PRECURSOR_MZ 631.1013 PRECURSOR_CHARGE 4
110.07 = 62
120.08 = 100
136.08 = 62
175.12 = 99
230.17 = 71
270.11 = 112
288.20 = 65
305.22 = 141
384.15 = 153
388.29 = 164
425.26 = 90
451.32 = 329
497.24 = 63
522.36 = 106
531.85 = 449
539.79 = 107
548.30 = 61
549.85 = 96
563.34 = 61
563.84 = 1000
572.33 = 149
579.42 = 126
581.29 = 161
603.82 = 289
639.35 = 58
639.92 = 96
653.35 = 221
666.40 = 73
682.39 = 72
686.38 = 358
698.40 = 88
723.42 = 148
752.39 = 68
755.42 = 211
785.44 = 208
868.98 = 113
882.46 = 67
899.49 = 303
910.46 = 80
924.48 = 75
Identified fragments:
* 175.12 = y1 +R
* 288.20 = y2 +L
* 425.26 = y3 +H
* 572.33 = y4 +F
* 686.38 = y5 +N
* 785.44 = y6 +V
* 899.49 = y7 +N
* 581.29 = b2 +(tmtpro)-M(ox)E
* 563.84 = b4++ +LK(tmtpro)
* 698.40 = b7++ +PGD
* 755.42 = b8++ +N
* 868.98 = b10++ +LN
* 882.46 = y7-NH3
* 270.11 = int(PGD)
* 384.15 = int(PGDN)
* 497.24 = int(PGDNL)
* 110.07 = imm(H)
* 120.08 = imm(F)
* 305.22 = whole tag
Sequences that fit:
1. (tmtpro)-M(ox)ELK(tmtpro)PGDNLNVNFHLR, almost certain
Mods: a TMTpro tag on the N-terminus, oxidation on M1 and a TMTpro tag on K4
Precursor error: -0.3 ppm
Share of listed intensity explained: 56%
Cleavages seen: 11 of 15
Protein: Complement C3 (C3, P01027)
Location: 463-478

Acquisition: Taxon: Mus musculus. Experimental condition: material: heart. The protease used was trypsin. Instrument and fragmentation method: Orbitrap Fusion Lumos, HCD.